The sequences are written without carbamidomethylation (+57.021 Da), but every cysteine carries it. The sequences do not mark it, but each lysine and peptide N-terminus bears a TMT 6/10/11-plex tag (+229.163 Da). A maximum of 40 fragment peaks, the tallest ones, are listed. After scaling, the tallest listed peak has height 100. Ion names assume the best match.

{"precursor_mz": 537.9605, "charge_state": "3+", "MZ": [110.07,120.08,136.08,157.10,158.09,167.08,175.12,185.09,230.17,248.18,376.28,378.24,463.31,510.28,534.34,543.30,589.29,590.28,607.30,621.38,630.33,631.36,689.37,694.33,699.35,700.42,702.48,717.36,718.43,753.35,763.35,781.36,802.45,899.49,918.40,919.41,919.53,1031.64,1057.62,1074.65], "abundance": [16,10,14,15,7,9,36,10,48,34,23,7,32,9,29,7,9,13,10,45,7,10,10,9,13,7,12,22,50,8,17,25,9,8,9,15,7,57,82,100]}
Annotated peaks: 230.17 is intact tag, 376.28 is y1, 463.31 is y2, 534.34 is y3, 543.30 is b3-CH4SO, 589.29 is b3-H2O, 607.30 is b3, 621.38 is y4, 630.33 is b4-CH4SO, 694.33 is b4, 700.42 is y5-H2O, 717.36 is b5-CH4SO, 718.43 is y5, 763.35 is b5-H2O, 781.36 is b5
Sequence: M[Oxidation]TESSLPSASK [99%]
Elemental formula: C62[13C]8H120N14[15N]2O24S
Theoretical neutral mass: 1610.8591 Da
Mass error: +0.3 ppm
Explained intensity: 39%
Bond coverage: 8 of 10
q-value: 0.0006
Order not shown by the fragments: M1-E3

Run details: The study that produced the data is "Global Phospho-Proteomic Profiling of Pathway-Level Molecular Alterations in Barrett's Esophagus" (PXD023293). The sample was prepared from Homo sapiens. Conditions of this sample: material: esophageal biopsy; multiplexed: Barrett's esophagus, paired adjacent normal and non-Barrett's control biopsies. Digestion: trypsin. Instrument used: Q Exactive HF-X. These are deconvoluted peaks, so an ion of higher charge, the precursor included, can appear at its 1+ m/z.